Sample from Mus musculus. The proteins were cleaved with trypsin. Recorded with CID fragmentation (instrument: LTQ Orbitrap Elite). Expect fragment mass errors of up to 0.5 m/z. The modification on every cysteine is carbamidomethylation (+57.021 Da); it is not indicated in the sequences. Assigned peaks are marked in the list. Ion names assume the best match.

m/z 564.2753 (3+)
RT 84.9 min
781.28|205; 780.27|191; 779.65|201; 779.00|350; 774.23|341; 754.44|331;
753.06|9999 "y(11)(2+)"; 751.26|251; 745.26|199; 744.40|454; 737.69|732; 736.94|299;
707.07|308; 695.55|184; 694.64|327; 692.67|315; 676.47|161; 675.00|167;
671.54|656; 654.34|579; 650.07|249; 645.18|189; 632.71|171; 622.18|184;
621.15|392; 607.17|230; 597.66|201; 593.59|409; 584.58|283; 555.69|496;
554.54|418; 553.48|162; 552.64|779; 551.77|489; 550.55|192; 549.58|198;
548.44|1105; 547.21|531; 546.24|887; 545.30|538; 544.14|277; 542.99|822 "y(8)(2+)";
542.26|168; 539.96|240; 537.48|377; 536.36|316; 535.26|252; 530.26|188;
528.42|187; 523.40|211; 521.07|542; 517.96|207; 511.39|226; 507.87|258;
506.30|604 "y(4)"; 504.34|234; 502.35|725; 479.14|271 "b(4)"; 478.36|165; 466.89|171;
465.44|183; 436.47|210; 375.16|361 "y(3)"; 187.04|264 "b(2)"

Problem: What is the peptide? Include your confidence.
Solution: SVYEKMFNWMVTR 99%

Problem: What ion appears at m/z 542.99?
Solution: The peak at m/z 542.99 comes from y(8)(2+), that is, the last 8 residues (MFNWMVTR), charge 2+.

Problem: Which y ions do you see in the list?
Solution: y3, y4, y8 and y11.

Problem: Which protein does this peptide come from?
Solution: Myosin-6 (Myh6, Q02566), residues 431 to 443 (shared; other genes: 1).